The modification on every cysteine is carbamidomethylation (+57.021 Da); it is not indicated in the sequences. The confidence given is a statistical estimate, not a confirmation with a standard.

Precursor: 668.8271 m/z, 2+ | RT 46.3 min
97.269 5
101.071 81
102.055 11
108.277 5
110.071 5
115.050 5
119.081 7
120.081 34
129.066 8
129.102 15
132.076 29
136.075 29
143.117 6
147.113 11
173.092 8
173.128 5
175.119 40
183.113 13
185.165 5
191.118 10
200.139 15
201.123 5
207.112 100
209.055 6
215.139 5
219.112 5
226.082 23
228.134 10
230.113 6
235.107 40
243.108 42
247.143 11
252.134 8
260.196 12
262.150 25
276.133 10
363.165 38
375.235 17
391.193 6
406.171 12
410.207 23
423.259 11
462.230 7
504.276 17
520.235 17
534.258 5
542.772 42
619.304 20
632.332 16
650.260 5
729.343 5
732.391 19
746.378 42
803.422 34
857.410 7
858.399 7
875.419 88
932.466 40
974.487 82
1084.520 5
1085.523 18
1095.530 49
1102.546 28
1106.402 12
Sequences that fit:
1. SFQVENQELSR (0.99)
PTMs: none
Precursor error: -1.7 ppm
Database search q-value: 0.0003
Taxon: Homo sapiens
Observed mass: 1335.640 Da
Residues whose order the peaks leave open: S1-F2
Explained peaks:
- 101.071: imm Q
- 102.055: imm E
- 120.081: imm F
- 173.128: internal-LS-CO
- 175.119: y1
- 183.113: internal-LS-H2O
- 200.139: internal-QV-CO
- 201.123: internal-LS
- 207.112: a2
- 228.134: internal-QV
- 235.107: b2
- 243.108: internal-NQ
- 262.150: y2
- 276.133: internal-FQ
- 363.165: b3
- 375.235: y3
- 462.230: b4
- 504.276: y4
- 542.772: y9-H2O(2+)
- 632.332: y5
- 746.378: y6
- 857.410: y7-H2O
- 858.399: y7-NH3
- 875.419: y7
- 974.487: y8
- 1085.523: y9-NH3
- 1102.546: y9

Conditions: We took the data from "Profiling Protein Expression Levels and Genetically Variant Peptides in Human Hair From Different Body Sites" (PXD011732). The sample comes from Homo sapiens. Digestion of the proteins employed trypsin. The instrument in this experiment was Q Exactive; ions were fragmented by HCD.